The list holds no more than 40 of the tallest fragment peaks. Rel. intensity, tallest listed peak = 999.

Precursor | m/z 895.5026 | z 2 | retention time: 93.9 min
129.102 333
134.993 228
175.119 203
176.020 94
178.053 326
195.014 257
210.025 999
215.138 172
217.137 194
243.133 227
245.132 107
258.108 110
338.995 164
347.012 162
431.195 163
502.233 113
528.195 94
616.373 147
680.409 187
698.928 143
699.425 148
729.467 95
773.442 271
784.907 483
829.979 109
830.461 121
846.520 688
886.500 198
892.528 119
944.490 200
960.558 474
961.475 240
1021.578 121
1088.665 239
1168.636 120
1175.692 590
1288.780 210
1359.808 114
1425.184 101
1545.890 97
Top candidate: MLGEALSKNPGYIKLR [99%]
Elemental formula: C80H136N22O22S
Monoisotopic mass: 1788.9920 Da
Precursor error: -0.8 ppm
Explained intensity: 47%
Bond coverage: 9 of 15
Protein's organism: Homo sapiens
Measured neutral mass: 1788.991 Da
Ions assigned:
  175.119 y1
  217.137 a2
  245.132 b2
  258.108 int. GEA
  431.195 b4
  502.233 b5
  680.409 y12^2
  773.442 y14^2
  829.979 y15^2
  846.520 y7
  886.500 precursor-H2O^2
  944.490 b9
  960.558 y8
  1088.665 y9
  1175.692 y10
  1288.780 y11
  1359.808 y12
  1545.890 y14

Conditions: Organisms in this study: Homo sapiens and Mus musculus. enzyme=trypsin. Spectrometer: Q Exactive.